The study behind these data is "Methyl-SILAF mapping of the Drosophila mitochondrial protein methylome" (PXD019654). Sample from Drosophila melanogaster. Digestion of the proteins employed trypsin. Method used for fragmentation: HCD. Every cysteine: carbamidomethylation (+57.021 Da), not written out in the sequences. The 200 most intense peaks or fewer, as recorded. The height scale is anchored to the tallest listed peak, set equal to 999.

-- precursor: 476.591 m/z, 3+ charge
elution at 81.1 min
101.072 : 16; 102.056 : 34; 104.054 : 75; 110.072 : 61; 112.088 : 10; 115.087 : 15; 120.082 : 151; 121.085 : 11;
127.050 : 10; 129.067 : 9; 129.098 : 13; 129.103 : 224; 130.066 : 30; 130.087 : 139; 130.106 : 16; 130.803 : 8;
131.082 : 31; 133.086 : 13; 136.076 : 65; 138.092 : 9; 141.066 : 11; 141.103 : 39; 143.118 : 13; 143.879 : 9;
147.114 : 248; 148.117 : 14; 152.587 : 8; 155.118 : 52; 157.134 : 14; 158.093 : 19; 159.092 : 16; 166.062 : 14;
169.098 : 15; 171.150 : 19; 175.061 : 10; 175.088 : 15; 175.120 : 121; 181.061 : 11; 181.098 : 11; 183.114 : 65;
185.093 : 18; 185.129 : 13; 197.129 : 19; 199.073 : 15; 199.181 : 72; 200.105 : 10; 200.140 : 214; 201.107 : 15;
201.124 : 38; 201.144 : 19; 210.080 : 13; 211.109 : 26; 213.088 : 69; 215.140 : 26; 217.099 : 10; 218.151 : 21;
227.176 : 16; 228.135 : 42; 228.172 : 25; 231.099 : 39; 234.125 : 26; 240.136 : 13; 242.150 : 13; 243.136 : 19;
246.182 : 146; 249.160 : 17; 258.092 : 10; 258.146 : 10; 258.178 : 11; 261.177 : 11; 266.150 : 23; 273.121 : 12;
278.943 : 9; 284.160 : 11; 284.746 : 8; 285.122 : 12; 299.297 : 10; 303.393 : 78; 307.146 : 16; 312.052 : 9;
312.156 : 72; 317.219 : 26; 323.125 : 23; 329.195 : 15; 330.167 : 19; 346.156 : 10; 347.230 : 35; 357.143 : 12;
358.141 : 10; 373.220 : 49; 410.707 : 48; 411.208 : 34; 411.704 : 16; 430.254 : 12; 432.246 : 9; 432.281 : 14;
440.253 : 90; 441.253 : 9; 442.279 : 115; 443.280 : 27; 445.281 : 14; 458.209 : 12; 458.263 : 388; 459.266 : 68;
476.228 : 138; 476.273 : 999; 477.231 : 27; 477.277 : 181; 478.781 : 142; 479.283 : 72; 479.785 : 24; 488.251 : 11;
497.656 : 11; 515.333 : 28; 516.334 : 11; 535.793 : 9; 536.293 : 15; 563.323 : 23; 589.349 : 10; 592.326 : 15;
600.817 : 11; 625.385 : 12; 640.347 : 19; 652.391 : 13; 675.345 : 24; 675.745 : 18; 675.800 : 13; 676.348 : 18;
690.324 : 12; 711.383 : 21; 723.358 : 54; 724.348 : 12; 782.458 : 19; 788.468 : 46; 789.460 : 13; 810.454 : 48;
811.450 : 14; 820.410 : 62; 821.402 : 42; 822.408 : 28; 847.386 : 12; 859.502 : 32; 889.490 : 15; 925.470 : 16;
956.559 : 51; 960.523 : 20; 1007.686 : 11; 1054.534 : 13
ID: NLEDPASIRDAVK (prob. 0.99)
Modifications: none | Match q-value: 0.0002 | Measured neutral mass: 1426.751 Da | Stretches of unproven order: N1-L2, S7-R9
Assignments: E immonium at 102.056; R-NH3 immonium at 112.088; y(1)-H2O at 129.103; y(1)-NH3 at 130.087; y(1)-H2O 13C at 130.106; y(1) at 147.114; y(1) 13C at 148.117; a(2) at 200.140; a(2) 13C at 201.144; b(2)-NH3 at 211.109; b(2) at 228.135; y(2)-H2O at 228.172; y(2) at 246.182; y(3) at 317.219; y(8)²⁺ at 430.254; y(4) at 432.246; y(9)²⁺ at 478.781; y(9)²⁺ 13C at 479.283; y(9)²⁺ 13C2 at 479.785; y(10)²⁺ at 536.293; y(11)²⁺ at 600.817; int PASIRD at 640.347; y(7) at 788.468; y(8) at 859.502; y(9) at 956.559